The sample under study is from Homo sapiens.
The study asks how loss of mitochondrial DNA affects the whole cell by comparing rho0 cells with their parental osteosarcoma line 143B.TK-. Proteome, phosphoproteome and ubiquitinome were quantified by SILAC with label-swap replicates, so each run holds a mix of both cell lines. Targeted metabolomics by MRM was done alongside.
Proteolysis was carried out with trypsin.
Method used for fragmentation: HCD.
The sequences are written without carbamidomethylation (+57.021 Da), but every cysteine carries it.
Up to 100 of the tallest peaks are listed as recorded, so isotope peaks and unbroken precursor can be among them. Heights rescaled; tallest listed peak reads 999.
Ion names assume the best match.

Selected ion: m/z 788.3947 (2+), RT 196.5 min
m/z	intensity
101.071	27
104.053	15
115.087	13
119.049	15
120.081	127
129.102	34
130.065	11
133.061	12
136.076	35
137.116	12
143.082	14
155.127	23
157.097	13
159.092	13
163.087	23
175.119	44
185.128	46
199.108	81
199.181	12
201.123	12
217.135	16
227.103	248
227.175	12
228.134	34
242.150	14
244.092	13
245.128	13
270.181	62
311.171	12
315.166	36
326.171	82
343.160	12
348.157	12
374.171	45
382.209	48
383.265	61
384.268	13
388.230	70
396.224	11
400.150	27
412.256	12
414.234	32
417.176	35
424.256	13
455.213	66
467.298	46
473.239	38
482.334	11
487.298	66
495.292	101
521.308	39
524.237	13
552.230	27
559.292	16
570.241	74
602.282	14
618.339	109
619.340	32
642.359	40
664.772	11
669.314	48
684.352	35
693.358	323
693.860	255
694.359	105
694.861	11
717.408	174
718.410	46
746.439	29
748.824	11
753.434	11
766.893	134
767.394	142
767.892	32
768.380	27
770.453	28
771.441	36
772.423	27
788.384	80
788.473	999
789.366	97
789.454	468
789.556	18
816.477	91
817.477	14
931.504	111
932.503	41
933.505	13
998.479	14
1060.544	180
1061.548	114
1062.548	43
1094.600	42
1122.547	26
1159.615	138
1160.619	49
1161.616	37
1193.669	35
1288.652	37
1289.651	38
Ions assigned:
mz,ion
175.119,y1
388.230,y3
487.298,y4
618.339,y5
717.408,y6
816.477,y7
931.504,y8
1060.544,y9
1159.615,y10
1288.652,y11
693.358,y12 2+
417.176,b3
684.352,y12-H2O 2+
163.087,a1
326.171,PEV internal
455.213,PEVE internal
570.241,PEVED internal
669.314,PEVEDV internal
104.053,immonium M
120.081,immonium F
619.340,y5 13C
693.860,y12 2+ 13C
694.359,y12 2+ 13C2
694.861,y12 2+ 13C3
718.410,y6 13C
817.477,y7 13C
932.503,y8 13C
933.505,y8 13C2
1061.548,y9 13C
1062.548,y9 13C2
1160.619,y10 13C
1161.616,y10 13C2
1289.651,y11 13C
Best match: [Carbamyl]-FPEVEDVVMVNVR
Estimated confidence: very high, 99%
Other possibilities: none
Mods: carbamylation on the N-terminus; Chemical formula: C69H110N18O22S; Calculated monoisotopic mass: 1574.7763 Da; Precursor mass error: -0.9 ppm; Matched intensity: 41%; Source protein: Eukaryotic translation initiation factor 2 subunit 1 (EIF2S1, P05198); Observed mass: 1574.775 Da; Residues the ladder does not order: N11-V12